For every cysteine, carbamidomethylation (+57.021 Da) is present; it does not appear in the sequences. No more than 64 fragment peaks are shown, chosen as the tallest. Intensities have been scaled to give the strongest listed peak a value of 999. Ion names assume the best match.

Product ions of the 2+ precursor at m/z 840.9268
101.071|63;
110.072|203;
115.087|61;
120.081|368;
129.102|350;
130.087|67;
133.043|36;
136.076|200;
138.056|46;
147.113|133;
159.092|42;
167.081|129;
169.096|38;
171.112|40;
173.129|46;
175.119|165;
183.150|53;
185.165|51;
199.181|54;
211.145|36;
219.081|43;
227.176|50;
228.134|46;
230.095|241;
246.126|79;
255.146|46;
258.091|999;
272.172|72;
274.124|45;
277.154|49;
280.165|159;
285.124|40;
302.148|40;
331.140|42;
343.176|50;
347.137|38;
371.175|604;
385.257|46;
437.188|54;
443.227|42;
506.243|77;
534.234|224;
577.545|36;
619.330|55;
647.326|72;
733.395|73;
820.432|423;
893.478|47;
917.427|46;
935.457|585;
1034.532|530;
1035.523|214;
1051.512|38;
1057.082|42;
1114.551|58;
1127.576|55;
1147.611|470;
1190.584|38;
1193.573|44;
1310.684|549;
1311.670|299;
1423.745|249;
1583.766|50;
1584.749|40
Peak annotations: 175.119 y1 +R; 272.172 y2 +P; 385.257 y3 +L; 733.395 y7; 820.432 y8 +S; 935.457 y9 +D; 1034.532 y10 +V; 1147.611 y11 +L; 1310.684 y12 +Y; 1423.745 y13 +I; 258.091 b2 +PC; 371.175 b3 +I; 534.234 b4 +Y; 647.326 b5 +L; 255.146 y2-NH3; 230.095 a2; 343.176 a3; 506.243 a4; 619.330 a5; 183.150 internal LP-CO; 211.145 internal LP; 246.126 internal CI-CO; 274.124 internal CI; 277.154 internal IY; 437.188 internal CIY; 133.043 Imm-C(cam); 136.076 Imm-Y
Assignment: PCIYLVDSGGAYLPR
Match confidence: very high, 99%
Modified residues: only the fixed ones
Calculated monoisotopic mass: 1679.8341 Da
Matched intensity: 66%
Source protein: Methylcrotonoyl-CoA carboxylase beta chain, mitochondrial (MCCC2, Q9HCC0)
Position in protein: 166-180
Stretches of unproven order: P1-C2, G9-Y12

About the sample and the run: Source species: Homo sapiens. Peptides were fragmented with HCD.